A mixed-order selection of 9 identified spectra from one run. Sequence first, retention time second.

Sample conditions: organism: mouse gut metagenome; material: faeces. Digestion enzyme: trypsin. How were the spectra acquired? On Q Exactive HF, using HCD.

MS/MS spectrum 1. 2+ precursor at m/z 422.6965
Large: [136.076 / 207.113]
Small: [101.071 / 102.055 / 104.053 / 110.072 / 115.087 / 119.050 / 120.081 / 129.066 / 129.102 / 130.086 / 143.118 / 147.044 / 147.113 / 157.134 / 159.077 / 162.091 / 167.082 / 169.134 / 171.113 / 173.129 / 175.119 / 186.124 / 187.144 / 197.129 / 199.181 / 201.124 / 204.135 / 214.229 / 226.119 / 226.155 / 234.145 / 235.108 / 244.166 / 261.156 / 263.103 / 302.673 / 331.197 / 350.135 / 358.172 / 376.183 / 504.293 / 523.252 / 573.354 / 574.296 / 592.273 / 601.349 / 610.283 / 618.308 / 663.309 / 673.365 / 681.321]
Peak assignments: 147.113 [y1 +K] | 204.135 [y2 +G] | 261.156 [y3 +G] | 376.183 [y4 +D] | 523.252 [y5 +F] | 610.283 [y6 +S] | 681.321 [y7 +A] | 235.108 [b2 +YA] | 129.102 [y1-H2O] | 130.086 [y1-NH3] | 186.124 [y2-H2O] | 358.172 [y4-H2O] | 592.273 [y6-H2O] | 663.309 [y7-H2O] | 207.113 [a2] | 159.077 [int(AS)] | 263.103 [int(FD)] | 350.135 [int(SFD)] | 120.081 [imm(F)] | 136.076 [imm(Y)]
Best hit: YASFDGGK [99%]
tR = 14.2 min

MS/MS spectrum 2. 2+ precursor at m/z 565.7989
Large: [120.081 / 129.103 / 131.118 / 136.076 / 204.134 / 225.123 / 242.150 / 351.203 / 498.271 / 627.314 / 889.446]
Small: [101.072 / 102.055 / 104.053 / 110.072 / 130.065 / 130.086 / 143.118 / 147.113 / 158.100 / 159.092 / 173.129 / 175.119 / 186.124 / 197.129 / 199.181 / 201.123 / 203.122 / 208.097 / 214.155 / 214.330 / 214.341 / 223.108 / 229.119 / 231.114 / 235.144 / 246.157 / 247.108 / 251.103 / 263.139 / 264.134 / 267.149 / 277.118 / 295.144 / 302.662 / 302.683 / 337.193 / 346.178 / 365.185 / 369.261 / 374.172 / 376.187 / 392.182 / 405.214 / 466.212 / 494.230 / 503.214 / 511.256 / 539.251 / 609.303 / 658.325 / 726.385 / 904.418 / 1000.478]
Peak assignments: 147.113 [y1 +K] | 204.134 [y2 +G] | 351.203 [y3 +F] | 498.271 [y4 +F] | 627.314 [y5 +E] | 726.385 [y6 +V] | 889.446 [y7 +Y] | 242.150 [b2 +LQ] | 405.214 [b3 +Y] | 129.103 [y1-H2O] | 130.086 [y1-NH3] | 186.124 [y2-H2O] | 609.303 [y5-H2O] | 1000.478 [y8-NH3] | 225.123 [b2-NH3] | 214.155 [a2] | 201.123 [int(VE-CO)] | 229.119 [int(VE)] | 235.144 [int(YV-CO)] | 263.139 [int(YV)] | 267.149 [int(FF-CO)] | 277.118 [int(EF)] | 295.144 [int(FF)] | 374.172 [int(YVE-H2O)] | 376.187 [int(VEF)] | 392.182 [int(YVE)] | 539.251 [int(YVEF)] | 101.072 [imm(Q)] | 102.055 [imm(E)] | 120.081 [imm(F)] | 136.076 [imm(Y)]
Best hit: LQYVEFFGK [99%]
tR = 77.5 min

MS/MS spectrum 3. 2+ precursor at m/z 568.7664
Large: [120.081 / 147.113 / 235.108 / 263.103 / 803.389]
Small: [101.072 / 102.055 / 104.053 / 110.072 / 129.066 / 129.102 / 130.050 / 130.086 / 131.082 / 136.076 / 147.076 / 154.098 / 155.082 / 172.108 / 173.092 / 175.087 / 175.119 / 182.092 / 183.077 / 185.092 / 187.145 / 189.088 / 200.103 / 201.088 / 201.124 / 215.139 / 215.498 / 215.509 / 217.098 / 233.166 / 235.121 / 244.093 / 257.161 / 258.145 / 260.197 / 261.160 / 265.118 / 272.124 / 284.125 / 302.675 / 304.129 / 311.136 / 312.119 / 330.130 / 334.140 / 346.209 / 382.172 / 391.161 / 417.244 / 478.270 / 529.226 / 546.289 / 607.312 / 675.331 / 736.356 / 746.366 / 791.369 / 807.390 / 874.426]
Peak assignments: 147.113 [y1 +K] | 346.209 [y3 +AQ] | 417.244 [y4 +A] | 546.289 [y5 +E] | 675.331 [y6 +E] | 746.366 [y7 +A] | 803.389 [y8 +G] | 874.426 [y9 +A] | 263.103 [b2 +DF] | 334.140 [b3 +A] | 391.161 [b4 +G] | 129.102 [y1-H2O] | 130.086 [y1-NH3] | 257.161 [y2-H2O] | 258.145 [y2-NH3] | 235.108 [a2] | 129.066 [int(AG)] | 172.108 [int(AQ-CO)] | 173.092 [int(AE-CO)] | 183.077 [int(AE-H2O)] | 200.103 [int(AQ)] | 201.088 [int(AE)] | 272.124 [int(EAA)] | 312.119 [int(AEE-H2O)] | 330.130 [int(AEE)] | 101.072 [imm(Q)] | 102.055 [imm(E)] | 120.081 [imm(F)]
Best hit: DFAGAEEAAQK [99%]
tR = 19.7 min

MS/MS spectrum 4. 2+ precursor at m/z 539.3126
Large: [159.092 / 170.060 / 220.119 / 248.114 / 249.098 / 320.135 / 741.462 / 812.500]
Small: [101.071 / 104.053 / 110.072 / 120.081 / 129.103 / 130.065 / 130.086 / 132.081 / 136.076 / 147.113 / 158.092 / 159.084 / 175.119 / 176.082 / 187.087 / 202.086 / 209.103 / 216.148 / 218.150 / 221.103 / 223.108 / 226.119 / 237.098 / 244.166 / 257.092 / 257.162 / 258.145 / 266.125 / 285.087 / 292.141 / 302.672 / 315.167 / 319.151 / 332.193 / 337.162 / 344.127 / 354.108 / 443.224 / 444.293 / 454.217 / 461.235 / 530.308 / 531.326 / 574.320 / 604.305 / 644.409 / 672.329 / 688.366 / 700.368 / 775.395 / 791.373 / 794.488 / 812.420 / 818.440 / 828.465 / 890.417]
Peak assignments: 175.119 [y1 +R] | 444.293 [y4 +GIV] | 531.326 [y5 +S] | 644.409 [y6 +L] | 741.462 [y7 +P] | 812.500 [y8 +A] | 266.125 [b2 +QH] | 337.162 [b3 +A] | 158.092 [y1-NH3] | 257.162 [y2-NH3] | 794.488 [y8-H2O] | 248.114 [b2-H2O] | 249.098 [b2-NH3] | 319.151 [b3-H2O] | 320.135 [b3-NH3] | 101.071 [a1] | 530.308 [precursor-H2O++] | 209.103 [int(HA)] | 258.145 [int(LSG)] | 110.072 [imm(H)]
Best hit: QHAPLSGIVR [99%]
tR = 22.5 min

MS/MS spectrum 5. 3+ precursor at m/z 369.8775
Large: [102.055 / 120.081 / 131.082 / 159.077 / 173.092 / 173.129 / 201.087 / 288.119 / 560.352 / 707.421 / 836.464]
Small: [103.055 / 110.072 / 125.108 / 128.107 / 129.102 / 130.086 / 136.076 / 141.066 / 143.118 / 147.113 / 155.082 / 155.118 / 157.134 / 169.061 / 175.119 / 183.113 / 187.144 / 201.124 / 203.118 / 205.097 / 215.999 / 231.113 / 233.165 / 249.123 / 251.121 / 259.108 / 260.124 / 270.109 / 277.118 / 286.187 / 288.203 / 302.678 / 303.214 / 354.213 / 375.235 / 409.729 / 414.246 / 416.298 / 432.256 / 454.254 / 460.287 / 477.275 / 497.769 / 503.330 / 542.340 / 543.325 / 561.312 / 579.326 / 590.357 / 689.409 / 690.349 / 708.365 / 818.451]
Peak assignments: 147.113 [y1 +K] | 303.214 [y2 +R] | 416.298 [y3 +L] | 503.330 [y4 +S] | 560.352 [y5 +G] | 707.421 [y6 +F] | 354.213 [y6++] | 836.464 [y7 +E] | 454.254 [y8++ +A] | 497.769 [y9++ +S] | 201.124 [b2 +LS] | 129.102 [y1-H2O] | 130.086 [y1-NH3] | 286.187 [y2-NH3] | 542.340 [y5-H2O] | 543.325 [y5-NH3] | 689.409 [y6-H2O] | 818.451 [y7-H2O] | 409.729 [y7-H2O++] | 183.113 [b2-H2O] | 173.129 [a2] | 131.082 [int(SA-CO)] | 141.066 [int(SA-H2O)] | 159.077 [int(SA)] | 173.092 [int(AE-CO)] | 201.087 [int(AE)] | 205.097 [int(FG)] | 249.123 [int(EF-CO)] | 259.108 [int(EF-H2O)] | 270.109 [int(SAE-H2O)] | 277.118 [int(EF)] | 288.119 [int(SAE)] | 414.246 [int(GSLR)] | 102.055 [imm(E)] | 120.081 [imm(F)]
Best hit: LSAEFGSLRK [99%]
tR = 28.2 min

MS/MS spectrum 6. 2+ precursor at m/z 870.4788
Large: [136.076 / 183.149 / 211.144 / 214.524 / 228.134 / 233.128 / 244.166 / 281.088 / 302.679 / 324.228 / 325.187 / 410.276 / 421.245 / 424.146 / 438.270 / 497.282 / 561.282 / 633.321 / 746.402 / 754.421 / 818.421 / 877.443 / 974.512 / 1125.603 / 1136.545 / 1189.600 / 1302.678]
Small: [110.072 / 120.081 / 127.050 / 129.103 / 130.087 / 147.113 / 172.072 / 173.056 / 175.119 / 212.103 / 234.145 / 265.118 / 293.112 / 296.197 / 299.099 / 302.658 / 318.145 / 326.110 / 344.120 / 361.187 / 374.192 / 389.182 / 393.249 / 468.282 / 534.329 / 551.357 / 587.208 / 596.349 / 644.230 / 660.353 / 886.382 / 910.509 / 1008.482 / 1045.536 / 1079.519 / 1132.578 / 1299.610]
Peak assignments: 175.119 [y1 +R] | 561.282 [y5] | 660.353 [y6 +V] | 818.421 [y8 +SA] | 974.512 [y10 +GV] | 1045.536 [y11 +A] | 1132.578 [y12 +S] | 1189.600 [y13 +G] | 1302.678 [y14 +I] | 228.134 [b2 +IN] | 325.187 [b3 +P] | 438.270 [b4 +L] | 551.357 [b5 +I] | 497.282 [y5-CH4SO] | 596.349 [y6-CH4SO] | 754.421 [y8-CH4SO] | 910.509 [y10-CH4SO] | 1125.603 [y13-CH4SO] | 421.245 [b4-NH3] | 534.329 [b5-NH3] | 410.276 [a4] | 324.228 [int(PLI)] | 468.282 [int(PLIGS)]
Best hit: INPLIGSAGVSAVPM[Oxidation]AAR [98%]
tR = 67.3 min

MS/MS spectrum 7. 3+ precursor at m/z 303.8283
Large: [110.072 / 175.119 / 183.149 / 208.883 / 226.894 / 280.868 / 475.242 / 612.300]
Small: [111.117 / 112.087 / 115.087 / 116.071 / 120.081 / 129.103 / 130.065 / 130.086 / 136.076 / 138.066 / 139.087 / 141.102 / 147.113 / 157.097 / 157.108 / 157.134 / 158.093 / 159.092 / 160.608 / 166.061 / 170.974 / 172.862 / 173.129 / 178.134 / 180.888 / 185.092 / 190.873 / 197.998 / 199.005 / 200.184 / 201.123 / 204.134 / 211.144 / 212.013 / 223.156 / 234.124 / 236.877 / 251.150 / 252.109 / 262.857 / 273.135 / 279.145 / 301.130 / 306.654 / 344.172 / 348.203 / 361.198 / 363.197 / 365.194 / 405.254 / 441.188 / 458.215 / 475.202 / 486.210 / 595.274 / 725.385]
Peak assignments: 175.119 [y1 +R] | 361.198 [y2 +W] | 475.242 [y3 +N] | 612.300 [y4 +H] | 306.654 [y4++] | 725.385 [y5 +L] | 363.197 [y5++] | 185.092 [b2 +SP] | 157.108 [y1-H2O] | 158.093 [y1-NH3] | 344.172 [y2-NH3] | 458.215 [y3-NH3] | 595.274 [y4-NH3] | 157.097 [a2] | 183.149 [int(PL-CO)] | 211.144 [int(PL)] | 223.156 [int(LH-CO)] | 251.150 [int(LH)] | 252.109 [int(HN)] | 273.135 [int(NW-CO)] | 301.130 [int(NW)] | 348.203 [int(PLH)] | 365.194 [int(LHN)] | 110.072 [imm(H)] | 112.087 [imm(R-NH3)] | 159.092 [imm(W)]
Best hit: SPLHNWR [98%]
tR = 14.7 min

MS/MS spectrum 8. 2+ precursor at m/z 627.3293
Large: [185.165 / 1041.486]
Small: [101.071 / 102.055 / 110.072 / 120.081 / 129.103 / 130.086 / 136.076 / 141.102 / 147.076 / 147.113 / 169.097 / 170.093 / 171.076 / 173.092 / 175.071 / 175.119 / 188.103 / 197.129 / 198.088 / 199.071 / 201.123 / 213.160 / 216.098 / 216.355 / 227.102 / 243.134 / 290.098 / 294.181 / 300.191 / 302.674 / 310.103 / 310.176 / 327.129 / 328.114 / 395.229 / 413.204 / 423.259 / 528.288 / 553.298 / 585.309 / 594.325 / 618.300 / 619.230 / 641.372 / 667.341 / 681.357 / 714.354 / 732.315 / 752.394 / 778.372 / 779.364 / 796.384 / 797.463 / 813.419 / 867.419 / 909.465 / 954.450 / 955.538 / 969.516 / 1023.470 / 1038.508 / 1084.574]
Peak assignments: 147.113 [y1 +K] | 310.176 [y2 +Y] | 423.259 [y3 +I] | 594.325 [y5 +GN] | 681.357 [y6 +S] | 752.394 [y7 +A] | 867.419 [y8 +D] | 954.450 [y9 +S] | 1041.486 [y10 +S] | 213.160 [b2 +VI] | 300.191 [b3 +S] | 129.103 [y1-H2O] | 130.086 [y1-NH3] | 1023.470 [y10-H2O] | 185.165 [a2] | 147.076 [int(SS-CO)] | 175.071 [int(SS)] | 198.088 [int(ASG-H2O)] | 201.123 [int(IS)] | 216.098 [int(ASG)] | 290.098 [int(SSD)] | 136.076 [imm(Y)]
Best hit: VISSDASGNIYK [90%]
tR = 21.9 min

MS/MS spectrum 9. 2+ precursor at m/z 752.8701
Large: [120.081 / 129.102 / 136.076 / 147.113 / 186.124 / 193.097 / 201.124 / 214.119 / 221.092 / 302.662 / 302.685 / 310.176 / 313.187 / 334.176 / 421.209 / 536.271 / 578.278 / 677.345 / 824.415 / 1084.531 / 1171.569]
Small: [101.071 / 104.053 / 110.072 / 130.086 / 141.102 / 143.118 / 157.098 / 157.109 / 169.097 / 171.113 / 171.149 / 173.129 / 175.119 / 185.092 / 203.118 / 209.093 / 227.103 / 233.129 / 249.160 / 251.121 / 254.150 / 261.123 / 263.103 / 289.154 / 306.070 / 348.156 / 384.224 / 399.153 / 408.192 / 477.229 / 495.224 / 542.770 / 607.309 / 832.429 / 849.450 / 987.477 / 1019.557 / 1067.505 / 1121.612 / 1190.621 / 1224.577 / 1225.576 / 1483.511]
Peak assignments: 147.113 [y1 +K] | 477.229 [y4 +NTD] | 578.278 [y5 +T] | 677.345 [y6 +V] | 824.415 [y7 +F] | 987.477 [y8 +Y] | 1084.531 [y9 +P] | 542.770 [y9++] | 1171.569 [y10 +S] | 221.092 [b2 +GY] | 334.176 [b3 +I] | 421.209 [b4 +S] | 129.102 [y1-H2O] | 130.086 [y1-NH3] | 1067.505 [y9-NH3] | 193.097 [a2] | 157.098 [int(SP-CO)] | 173.129 [int(IS-CO)] | 185.092 [int(SP)] | 201.124 [int(IS)] | 233.129 [int(PY-CO)] | 261.123 [int(PY)] | 348.156 [int(SPY)] | 408.192 [int(PYF)] | 495.224 [int(SPYF)] | 120.081 [imm(F)] | 136.076 [imm(Y)]
Best hit: GYISPYFVTNTDK [99%]
tR = 63.2 min